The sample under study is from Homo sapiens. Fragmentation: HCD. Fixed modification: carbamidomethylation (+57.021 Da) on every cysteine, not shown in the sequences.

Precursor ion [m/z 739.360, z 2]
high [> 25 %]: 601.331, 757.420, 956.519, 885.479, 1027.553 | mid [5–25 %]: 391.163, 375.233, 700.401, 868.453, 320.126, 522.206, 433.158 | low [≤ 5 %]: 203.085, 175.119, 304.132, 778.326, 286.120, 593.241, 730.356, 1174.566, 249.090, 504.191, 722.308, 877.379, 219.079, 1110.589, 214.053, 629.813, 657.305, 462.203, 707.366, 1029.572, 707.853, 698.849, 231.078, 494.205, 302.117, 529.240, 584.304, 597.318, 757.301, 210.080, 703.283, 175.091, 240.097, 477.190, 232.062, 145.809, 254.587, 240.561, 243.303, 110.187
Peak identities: 175.119 = y1 +R, 375.233 = y3 +SL, 601.331 = y5 +PE, 700.401 = y6 +V, 757.420 = y7 +G, 885.479 = y8 +Q, 956.519 = y9 +A, 1027.553 = y10 +A, 219.079 = b2 +M(+15.99)A, 320.126 = b3 +T, 522.206 = b5 +MA, 593.241 = b6 +A, 778.326 = b8 +QG, 584.304 = y5-NH3, 868.453 = y8-NH3, 302.117 = b3-H2O, 433.158 = b4-H2O, 504.191 = b5-H2O, 529.240 = b6-CH4SO, 657.305 = b7-CH4SO, 703.283 = b7-H2O, 707.366 = prec-CH4SO²⁺, 730.356 = prec-H2O²⁺, 175.091 = int. MA-CO, 203.085 = int. MA, 286.120 = int. ATM-H2O, 304.132 = int. ATM
Putative peptide: M(+15.99)ATMAAQGVPESLR - weak, 60% or MATM(+15.99)AAQGVPESLR - weak, 40%
These differ only in where the modification sits.
Source protein: Rho guanine nucleotide exchange factor 25 (ARHGEF25, Q86VW2); Residues: 187-200; Observed mass: 1476.705 Da